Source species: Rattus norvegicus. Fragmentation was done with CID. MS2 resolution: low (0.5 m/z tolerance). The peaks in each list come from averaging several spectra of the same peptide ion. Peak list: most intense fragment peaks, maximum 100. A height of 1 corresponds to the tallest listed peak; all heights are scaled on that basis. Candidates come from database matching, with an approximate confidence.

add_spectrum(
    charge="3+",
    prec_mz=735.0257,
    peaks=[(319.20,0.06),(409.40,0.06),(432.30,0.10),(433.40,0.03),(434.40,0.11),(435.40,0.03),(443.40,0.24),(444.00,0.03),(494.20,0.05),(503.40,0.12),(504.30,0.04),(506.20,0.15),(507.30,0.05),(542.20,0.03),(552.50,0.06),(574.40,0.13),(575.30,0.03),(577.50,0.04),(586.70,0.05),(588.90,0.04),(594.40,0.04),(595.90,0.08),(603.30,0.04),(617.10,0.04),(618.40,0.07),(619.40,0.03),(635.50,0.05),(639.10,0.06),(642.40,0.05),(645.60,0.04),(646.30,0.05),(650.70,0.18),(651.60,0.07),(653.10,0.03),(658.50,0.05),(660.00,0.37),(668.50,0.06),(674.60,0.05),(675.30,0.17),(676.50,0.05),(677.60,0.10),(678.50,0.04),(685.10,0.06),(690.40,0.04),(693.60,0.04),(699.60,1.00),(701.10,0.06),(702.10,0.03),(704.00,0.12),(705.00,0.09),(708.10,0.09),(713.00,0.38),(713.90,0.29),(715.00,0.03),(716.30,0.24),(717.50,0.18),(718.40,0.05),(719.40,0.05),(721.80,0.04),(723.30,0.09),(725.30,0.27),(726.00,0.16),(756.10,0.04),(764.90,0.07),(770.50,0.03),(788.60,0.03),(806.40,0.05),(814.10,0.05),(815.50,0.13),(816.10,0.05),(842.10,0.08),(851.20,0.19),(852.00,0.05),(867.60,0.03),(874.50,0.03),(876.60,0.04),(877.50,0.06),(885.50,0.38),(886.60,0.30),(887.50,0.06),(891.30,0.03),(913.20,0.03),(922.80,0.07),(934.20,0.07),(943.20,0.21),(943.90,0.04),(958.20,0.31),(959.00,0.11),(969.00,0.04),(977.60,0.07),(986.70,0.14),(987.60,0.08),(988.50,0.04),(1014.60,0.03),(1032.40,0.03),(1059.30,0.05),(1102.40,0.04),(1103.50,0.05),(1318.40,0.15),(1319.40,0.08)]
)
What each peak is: y3 at 319.20, y4 at 432.30, y5 at 503.40, y6 at 574.40, y7 at 675.30, y9 at 885.50, y9(2+) at 443.40, y10 at 1014.60, b10 at 1102.40, b12 at 1318.40, b12(2+) at 660.00, b15(2+) at 815.50, b16(2+) at 851.20, b18(2+) at 943.20, b19(2+) at 986.70, b12-18(2+) at 650.70, b13-18(2+) at 699.60, b16-18(2+) at 842.10, b13(2+) or y14-18(2+) at 708.10, y4+i at 433.40, y5+i at 504.30, y6+i at 575.30, b12+i at 1319.40
Hits:
1) DLPHNPPESDSEPLTAALSGR, 99%
PTMs: none; Molecular formula: C93H147N27O35; Theoretical neutral mass: 2202.0553 Da; Share of listed intensity explained: 41%